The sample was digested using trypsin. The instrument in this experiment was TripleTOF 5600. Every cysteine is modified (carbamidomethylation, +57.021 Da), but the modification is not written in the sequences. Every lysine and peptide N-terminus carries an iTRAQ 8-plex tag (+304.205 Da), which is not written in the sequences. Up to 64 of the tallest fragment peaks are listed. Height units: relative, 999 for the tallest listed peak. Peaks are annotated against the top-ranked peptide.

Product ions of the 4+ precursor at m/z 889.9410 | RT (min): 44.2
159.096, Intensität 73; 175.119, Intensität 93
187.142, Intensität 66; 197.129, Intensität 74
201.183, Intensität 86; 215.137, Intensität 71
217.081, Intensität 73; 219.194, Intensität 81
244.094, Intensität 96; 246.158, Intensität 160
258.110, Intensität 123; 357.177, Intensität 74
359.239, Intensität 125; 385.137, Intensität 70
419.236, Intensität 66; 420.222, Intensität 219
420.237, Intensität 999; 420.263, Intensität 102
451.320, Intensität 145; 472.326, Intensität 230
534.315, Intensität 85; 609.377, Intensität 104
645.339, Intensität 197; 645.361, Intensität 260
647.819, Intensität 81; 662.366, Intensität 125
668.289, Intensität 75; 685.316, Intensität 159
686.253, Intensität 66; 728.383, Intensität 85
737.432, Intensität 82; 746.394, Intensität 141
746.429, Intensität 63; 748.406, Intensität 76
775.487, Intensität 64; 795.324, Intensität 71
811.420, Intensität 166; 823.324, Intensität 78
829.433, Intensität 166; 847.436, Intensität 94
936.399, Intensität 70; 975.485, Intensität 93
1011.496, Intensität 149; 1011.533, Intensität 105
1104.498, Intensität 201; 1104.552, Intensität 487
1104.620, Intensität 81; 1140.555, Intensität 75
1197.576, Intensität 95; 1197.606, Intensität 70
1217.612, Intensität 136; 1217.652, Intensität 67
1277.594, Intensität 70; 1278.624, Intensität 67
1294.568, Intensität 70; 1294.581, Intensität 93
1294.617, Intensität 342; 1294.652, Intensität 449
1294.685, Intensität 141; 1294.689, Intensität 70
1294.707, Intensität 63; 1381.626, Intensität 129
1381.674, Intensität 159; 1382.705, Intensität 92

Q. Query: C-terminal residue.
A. Arginine, i.e. R.

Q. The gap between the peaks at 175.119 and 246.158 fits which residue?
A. The gap amounts to 71.039; the matching residue is alanine (A) at residue mass 71.037.

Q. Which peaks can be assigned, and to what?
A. [(175.119, "y1"), (187.142, "int(LT-CO)"), (197.129, "int(LT-H2O)"), (215.137, "int(LT)"), (217.081, "int(SE)"), (244.094, "int(QD)"), (246.158, "y2"), (258.110, "int(QE)"), (357.177, "int(LQD)"), (359.239, "y3"), (420.237, "b1"), (472.326, "y4"), (609.377, "y5"), (645.361, "b3"), (647.819, "y11++"), (685.316, "int(PQTTQE)"), (686.253, "int(PGENCQ)"), (728.383, "b4-H2O"), (737.432, "y6"), (746.394, "b4"), (829.433, "b5-H2O"), (847.436, "b5"), (1011.533, "y8"), (1104.552, "b7"), (1140.555, "y9"), (1197.576, "y10"), (1217.612, "b8"), (1277.594, "y11-NH3"), (1294.617, "y11"), (1381.674, "y12")]

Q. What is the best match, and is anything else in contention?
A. DPQTTQELLTTLQDASESPGENCQHLLAR, very strong, 99%